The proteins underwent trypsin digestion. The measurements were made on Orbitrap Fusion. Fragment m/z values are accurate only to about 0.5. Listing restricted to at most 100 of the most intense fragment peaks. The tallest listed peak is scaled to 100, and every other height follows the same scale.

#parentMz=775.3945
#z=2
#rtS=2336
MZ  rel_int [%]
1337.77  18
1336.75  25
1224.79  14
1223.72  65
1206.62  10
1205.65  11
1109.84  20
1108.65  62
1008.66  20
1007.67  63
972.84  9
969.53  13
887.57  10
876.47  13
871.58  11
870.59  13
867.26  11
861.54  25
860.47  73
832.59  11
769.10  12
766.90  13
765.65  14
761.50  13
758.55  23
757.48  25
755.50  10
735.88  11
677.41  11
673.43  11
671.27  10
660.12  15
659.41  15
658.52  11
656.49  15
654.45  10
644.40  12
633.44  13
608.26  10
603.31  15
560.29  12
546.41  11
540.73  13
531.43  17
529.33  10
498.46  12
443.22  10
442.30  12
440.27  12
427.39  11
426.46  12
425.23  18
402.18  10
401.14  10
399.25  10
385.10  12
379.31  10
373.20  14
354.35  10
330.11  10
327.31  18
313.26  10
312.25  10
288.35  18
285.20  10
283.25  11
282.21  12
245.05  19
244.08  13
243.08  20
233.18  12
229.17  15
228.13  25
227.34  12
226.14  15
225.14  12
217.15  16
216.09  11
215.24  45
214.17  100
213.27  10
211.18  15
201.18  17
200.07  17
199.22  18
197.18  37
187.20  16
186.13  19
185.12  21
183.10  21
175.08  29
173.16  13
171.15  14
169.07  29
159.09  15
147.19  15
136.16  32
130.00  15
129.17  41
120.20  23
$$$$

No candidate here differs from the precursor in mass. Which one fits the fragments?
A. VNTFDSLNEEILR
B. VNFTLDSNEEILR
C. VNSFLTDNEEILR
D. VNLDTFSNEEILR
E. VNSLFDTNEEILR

Option D.

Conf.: 99%
Peak identities: 175.08 (y1 +R); 288.35 (y2 +L); 659.41 (y5 +EEI); 860.47 (y7 +SN); 1007.67 (y8 +F); 1108.65 (y9 +T); 1223.72 (y10 +D); 1336.75 (y11 +L); 214.17 (b2 +VN); 327.31 (b3 +L); 442.30 (b4 +D); 755.50 (y6-H2O); 1205.65 (y10-H2O); 197.18 (b2-NH3); 425.23 (b4-NH3); 673.43 (b6-NH3); 120.20 (immonium F); 861.54 (y7+i); 1008.66 (y8+i); 1109.84 (y9+i); 1224.79 (y10+i); 1337.77 (y11+i)